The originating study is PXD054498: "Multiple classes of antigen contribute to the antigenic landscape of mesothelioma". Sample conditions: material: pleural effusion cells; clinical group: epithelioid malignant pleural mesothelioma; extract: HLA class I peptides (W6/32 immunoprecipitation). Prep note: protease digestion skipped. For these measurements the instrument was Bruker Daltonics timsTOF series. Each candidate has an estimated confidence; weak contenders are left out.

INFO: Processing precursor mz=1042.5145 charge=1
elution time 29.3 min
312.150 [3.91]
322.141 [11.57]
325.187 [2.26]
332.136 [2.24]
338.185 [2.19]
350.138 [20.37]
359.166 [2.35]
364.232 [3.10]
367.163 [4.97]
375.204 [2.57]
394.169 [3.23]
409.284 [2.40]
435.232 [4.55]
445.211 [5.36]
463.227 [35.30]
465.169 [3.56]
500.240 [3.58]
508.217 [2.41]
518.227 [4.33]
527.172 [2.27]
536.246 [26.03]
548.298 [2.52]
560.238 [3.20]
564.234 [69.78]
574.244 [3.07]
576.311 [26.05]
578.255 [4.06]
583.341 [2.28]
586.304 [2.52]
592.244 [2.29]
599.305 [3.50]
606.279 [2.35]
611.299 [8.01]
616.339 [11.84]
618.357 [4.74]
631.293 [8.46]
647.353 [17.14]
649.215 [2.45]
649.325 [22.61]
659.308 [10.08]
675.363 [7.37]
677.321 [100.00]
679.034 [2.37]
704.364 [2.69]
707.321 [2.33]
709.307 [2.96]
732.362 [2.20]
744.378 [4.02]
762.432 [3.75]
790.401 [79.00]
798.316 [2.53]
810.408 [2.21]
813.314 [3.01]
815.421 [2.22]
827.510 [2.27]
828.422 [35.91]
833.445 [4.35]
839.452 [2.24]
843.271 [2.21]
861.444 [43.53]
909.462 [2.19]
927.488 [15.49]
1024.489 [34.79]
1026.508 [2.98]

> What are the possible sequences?
DVPDHIIAY (0.99)

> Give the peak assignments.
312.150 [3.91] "b3"
322.141 [11.57] "?"
325.187 [2.26] "?"
332.136 [2.24] "?"
338.185 [2.19] "?"
350.138 [20.37] "int(PDH)"
359.166 [2.35] "?"
364.232 [3.10] "int(HII)"
367.163 [4.97] "?"
375.204 [2.57] "?"
394.169 [3.23] "?"
409.284 [2.40] "?"
435.232 [4.55] "?"
445.211 [5.36] "?"
463.227 [35.30] "int(PDHI)"
465.169 [3.56] "?"
500.240 [3.58] "?"
508.217 [2.41] "?"
518.227 [4.33] "?"
527.172 [2.27] "?"
536.246 [26.03] "a5"
548.298 [2.52] "?"
560.238 [3.20] "?"
564.234 [69.78] "b5"
574.244 [3.07] "?"
576.311 [26.05] "int(PDHII)"
578.255 [4.06] "?"
583.341 [2.28] "?"
586.304 [2.52] "?"
592.244 [2.29] "?"
599.305 [3.50] "?"
606.279 [2.35] "?"
611.299 [8.01] "?"
616.339 [11.84] "y5"
618.357 [4.74] "?"
631.293 [8.46] "?"
647.353 [17.14] "int(PDHIIA)"
649.215 [2.45] "?"
649.325 [22.61] "a6"
659.308 [10.08] "b6-H2O"
675.363 [7.37] "?"
677.321 [100.00] "b6"
679.034 [2.37] "?"
704.364 [2.69] "?"
707.321 [2.33] "?"
709.307 [2.96] "?"
732.362 [2.20] "?"
744.378 [4.02] "?"
762.432 [3.75] "?"
790.401 [79.00] "b7"
798.316 [2.53] "?"
810.408 [2.21] "y7-H2O"
813.314 [3.01] "?"
815.421 [2.22] "?"
827.510 [2.27] "?"
828.422 [35.91] "y7"
833.445 [4.35] "a8"
839.452 [2.24] "?"
843.271 [2.21] "?"
861.444 [43.53] "b8"
909.462 [2.19] "y8-H2O"
927.488 [15.49] "y8"
1024.489 [34.79] "p-H2O"
1026.508 [2.98] "?"